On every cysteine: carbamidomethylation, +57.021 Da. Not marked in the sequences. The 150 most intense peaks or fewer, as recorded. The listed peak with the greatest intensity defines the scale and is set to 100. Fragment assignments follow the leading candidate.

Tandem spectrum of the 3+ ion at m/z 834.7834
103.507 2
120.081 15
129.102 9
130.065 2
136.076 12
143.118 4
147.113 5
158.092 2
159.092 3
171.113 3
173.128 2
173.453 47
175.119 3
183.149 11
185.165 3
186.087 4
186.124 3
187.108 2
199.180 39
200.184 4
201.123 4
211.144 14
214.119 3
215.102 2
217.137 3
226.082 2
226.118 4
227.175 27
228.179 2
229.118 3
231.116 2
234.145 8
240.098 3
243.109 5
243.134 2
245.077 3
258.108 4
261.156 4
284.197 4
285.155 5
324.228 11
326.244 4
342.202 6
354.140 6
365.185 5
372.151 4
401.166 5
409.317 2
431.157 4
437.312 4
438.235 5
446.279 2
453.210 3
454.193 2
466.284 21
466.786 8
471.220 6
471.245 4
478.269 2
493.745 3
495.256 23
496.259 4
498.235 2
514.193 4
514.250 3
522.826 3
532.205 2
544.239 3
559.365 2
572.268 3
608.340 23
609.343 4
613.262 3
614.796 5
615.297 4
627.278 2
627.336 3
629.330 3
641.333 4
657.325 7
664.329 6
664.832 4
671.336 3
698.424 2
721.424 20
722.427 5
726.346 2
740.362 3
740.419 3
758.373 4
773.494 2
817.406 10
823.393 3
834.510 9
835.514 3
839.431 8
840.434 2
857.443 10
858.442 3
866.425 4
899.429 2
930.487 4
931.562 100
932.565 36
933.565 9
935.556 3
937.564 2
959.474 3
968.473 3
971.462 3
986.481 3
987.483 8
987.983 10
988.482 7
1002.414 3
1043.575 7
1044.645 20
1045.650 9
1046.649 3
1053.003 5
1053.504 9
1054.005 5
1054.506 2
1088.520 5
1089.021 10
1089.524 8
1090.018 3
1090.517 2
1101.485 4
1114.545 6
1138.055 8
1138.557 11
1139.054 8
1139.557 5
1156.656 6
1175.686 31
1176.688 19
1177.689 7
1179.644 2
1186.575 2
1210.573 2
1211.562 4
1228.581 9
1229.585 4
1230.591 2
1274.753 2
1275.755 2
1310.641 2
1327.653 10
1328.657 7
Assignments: 147.113: y1 +K, 234.145: y2 +S, 438.235: y4 +GF, 495.256: y5 +G, 608.340: y6 +I, 721.424: y7 +I, 931.562: y9 +PL, 466.284: y9^2, 1044.645: y10 +L, 522.826: y10^2, 1175.686: y11 +M, 1274.753: y12 +V, 227.175: b2 +LI, 342.202: b3 +D, 471.245: b4 +E, 657.325: b5 +W, 758.373: b6 +T, 857.443: b7 +V, 986.481: b8 +E, 1114.545: b9 +Q, 1228.581: b10 +N, 1327.653: b11 +V, 129.102: y1-H2O, 740.362: b6-H2O, 839.431: b7-H2O, 968.473: b8-H2O, 1210.573: b10-H2O, 1211.562: b10-NH3, 199.180: a2, 629.330: a5, 143.118: IG-CO internal, 171.113: IG internal, 173.128: TV-CO internal, 183.149: LP-CO internal, 186.124: NV-CO internal, 201.123: TV internal, 211.144: LP internal, 214.119: NV internal, 229.118: ID internal, 231.116: VM internal, 240.098: EQ-H2O internal, 243.109: QN internal, 245.077: DE internal, 258.108: EQ internal, 284.197: IIG internal, 324.228: LPL internal, 354.140: EQN-H2O internal, 372.151: EQN internal, 431.157: DEW internal, 437.312: LPLI internal, 471.220: VEQN internal, 532.205: DEWT internal, 544.239: IDEW internal, 120.081: imm F, 159.092: imm W, 200.184: a2 isotope, 228.179: b2 isotope, 466.786: y9^2 isotope, 496.259: y5 isotope, 609.343: y6 isotope, 722.427: y7 isotope, 840.434: b7-H2O isotope, 858.442: b7 isotope, 932.565: y9 isotope, 933.565: y9 2nd isotope, 1045.650: y10 isotope, 1046.649: y10 2nd isotope, 1176.688: y11 isotope, 1177.689: y11 2nd isotope, 1229.585: b10 isotope, 1230.591: b10 2nd isotope, 1275.755: y12 isotope, 1328.657: b11 isotope
Suggested sequence: LIDEWTVEQNVMLPLIIGGFSK
ID confidence: 0.99
Calculated mass: 2501.3240 Da | Bond coverage: 18 of 21 | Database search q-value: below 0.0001 | Precursor neutral mass: 2501.328 Da

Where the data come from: The study covers Sulfurospirillum multivorans and Sulfurospirillum cavolei NBRC 109482. Protease for the digest: trypsin. Instrument = Orbitrap Fusion; fragmentation = HCD.